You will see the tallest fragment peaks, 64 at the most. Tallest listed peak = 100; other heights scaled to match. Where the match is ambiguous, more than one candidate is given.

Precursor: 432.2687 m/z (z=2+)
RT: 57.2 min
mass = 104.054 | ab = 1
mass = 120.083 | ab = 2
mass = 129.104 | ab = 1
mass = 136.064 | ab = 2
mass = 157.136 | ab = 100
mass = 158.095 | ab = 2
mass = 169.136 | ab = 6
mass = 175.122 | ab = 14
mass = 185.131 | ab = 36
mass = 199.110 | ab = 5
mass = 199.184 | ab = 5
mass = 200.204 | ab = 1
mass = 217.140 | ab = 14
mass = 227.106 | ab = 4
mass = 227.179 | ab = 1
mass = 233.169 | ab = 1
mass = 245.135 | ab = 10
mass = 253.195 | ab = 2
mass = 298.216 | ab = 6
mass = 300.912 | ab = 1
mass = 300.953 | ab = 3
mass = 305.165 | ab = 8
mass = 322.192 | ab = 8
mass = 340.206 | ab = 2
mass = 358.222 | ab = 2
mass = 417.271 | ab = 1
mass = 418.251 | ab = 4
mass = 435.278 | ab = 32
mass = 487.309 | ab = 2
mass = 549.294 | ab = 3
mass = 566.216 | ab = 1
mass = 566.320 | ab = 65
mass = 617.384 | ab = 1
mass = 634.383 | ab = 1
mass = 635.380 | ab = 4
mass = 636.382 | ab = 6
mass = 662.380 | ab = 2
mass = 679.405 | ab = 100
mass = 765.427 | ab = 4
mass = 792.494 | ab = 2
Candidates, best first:
1. AIIMLFR - 99%
Precursor error: +15.0 ppm
Share of listed intensity explained: 90%
Backbone bonds with an ion: 6 of 6
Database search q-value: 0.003
Taxon: Brochothrix thermosphacta
Termini: one end was not made by the enzyme
Order taken from the database: none
Explained peaks:
y1 +R	175.122
y2 +F	322.192
y3 +L	435.278
y4 +M	566.320
y5 +I	679.405
y5^2	340.206
y6 +I	792.494
b2 +AI	185.131
b3 +I	298.216
y1-NH3	158.095
y2-NH3	305.165
y3-NH3	418.251
y4-NH3	549.294
y5-NH3	662.380
a2	157.136
internal II-CO	199.184
internal IM-CO	217.140
internal II	227.179
internal IM	245.135
internal IIM	358.222
imm M	104.054
imm F	120.083

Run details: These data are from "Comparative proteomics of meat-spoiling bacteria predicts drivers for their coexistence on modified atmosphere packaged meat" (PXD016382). Conditions of this sample: material: bacterial cells; medium: meat simulation medium; time: exponential growth phase. The enzyme used for digestion was trypsin. Precursors were fragmented using HCD; instrument: Q Exactive HF-X.